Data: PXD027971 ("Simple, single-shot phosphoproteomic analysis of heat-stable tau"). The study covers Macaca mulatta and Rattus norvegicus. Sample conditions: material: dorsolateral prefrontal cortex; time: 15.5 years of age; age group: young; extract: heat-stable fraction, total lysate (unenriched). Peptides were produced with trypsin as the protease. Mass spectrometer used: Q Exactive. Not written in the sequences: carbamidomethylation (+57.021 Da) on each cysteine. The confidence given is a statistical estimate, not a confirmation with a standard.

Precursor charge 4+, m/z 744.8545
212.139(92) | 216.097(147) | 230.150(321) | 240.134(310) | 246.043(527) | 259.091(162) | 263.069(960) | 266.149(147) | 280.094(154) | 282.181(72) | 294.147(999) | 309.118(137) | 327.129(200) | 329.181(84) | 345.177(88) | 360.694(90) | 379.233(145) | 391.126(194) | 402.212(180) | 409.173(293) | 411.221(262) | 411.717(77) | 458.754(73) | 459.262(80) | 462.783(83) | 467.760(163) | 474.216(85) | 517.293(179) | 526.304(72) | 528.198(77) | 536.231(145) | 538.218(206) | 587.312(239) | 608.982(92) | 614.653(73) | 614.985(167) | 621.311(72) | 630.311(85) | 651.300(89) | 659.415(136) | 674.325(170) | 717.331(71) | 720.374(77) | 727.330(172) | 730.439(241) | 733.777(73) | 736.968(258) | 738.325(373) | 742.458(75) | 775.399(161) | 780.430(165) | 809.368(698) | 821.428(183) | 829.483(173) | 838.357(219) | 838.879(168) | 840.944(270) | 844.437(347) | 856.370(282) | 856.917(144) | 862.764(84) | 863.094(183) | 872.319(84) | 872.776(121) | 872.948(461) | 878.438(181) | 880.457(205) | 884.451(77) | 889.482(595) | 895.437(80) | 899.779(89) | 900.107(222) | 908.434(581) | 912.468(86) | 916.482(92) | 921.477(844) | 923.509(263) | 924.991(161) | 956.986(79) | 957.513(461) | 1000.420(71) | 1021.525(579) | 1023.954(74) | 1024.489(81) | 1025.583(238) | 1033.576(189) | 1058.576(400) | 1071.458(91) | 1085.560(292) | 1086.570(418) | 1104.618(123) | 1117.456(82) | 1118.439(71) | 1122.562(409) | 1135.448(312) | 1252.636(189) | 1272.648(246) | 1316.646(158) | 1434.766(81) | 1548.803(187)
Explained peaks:
294.147  y2
409.173  y3
538.218  y4
651.300  y5
738.325  y6
809.368  y7
908.434  y8
1021.525  y9
1122.562  y10
630.311  y11++
1316.646  y12
872.948  y16++
921.477  y17++
614.653  y17+++
956.986  y18++
1085.560  y20++
862.764  y24+++
263.069  b2
391.126  b3
1135.448  b10
230.150  y2-CH4SO
345.177  y3-CH4SO
474.216  y4-CH4SO
844.437  y8-CH4SO
1058.576  y10-CH4SO
621.311  y11-H2O++
840.944  y16-CH4SO++
912.468  y17-H2O++
924.991  y18-CH4SO++
327.129  b3-CH4SO
872.319  b8-CH4SO
1000.420  b9-CH4SO
1071.458  b10-CH4SO
1117.456  b10-H2O
1118.439  b10-NH3
266.149  internal APP
282.181  internal PAL
329.181  internal EKA
379.233  internal PPAL
526.304  internal PPALF
863.094  y24+++ 13C
Peptide matches:
- DM[+15.9949]QGTEEEKAPPALFGHTLVASLEDM[+15.9949]K, probability 99%
Molecular formula: C127H202N32O46S2
Precursor mass error: -0.1 ppm
Matched intensity: 51%
Residues whose order the peaks leave open: D1-M2, G4-E7, E8-K9, P12-F15, M26-K27